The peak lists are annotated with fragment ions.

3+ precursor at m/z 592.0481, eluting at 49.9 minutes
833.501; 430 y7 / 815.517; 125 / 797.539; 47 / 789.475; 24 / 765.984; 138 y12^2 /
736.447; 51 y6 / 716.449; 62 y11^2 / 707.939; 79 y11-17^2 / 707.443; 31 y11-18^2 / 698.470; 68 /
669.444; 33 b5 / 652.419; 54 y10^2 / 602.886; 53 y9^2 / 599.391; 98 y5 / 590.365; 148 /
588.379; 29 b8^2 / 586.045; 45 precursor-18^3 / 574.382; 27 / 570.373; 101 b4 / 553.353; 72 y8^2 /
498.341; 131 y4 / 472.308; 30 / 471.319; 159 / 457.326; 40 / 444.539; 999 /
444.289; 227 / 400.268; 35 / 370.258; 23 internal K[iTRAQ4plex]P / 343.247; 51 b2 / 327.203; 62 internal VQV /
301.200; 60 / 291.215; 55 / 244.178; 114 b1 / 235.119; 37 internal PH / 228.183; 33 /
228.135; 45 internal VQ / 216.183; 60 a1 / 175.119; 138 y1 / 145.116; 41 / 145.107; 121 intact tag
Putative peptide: [iTRAQ4plex]-VVQVVK[iTRAQ4plex]PHTPLIR
Estimated confidence: very strong, 99%
Molecular formula: C77[13C]6H144N22[15N]2O18; Calculated mass: 1773.1232 Da; Error: -0.4 ppm; Intensity explained: 49%; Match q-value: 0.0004; Protein: Alpha-ketoglutarate dehydrogenase component 4 (KGD4, P82909); Position in protein: 12-24; Measured neutral mass: 1773.122 Da; Order not fixed by the main ion series: P10-I12

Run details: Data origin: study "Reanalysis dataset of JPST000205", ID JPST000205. Biological source: Homo sapiens. The sample: strain: HCT116; material: cells; health: colorectal cancer; itraq mix: metastatic clone (116, 117) vs non-metastatic parent clone (114, 115). The digest was prepared with trypsin. Analysis was carried out on LTQ Orbitrap Velos.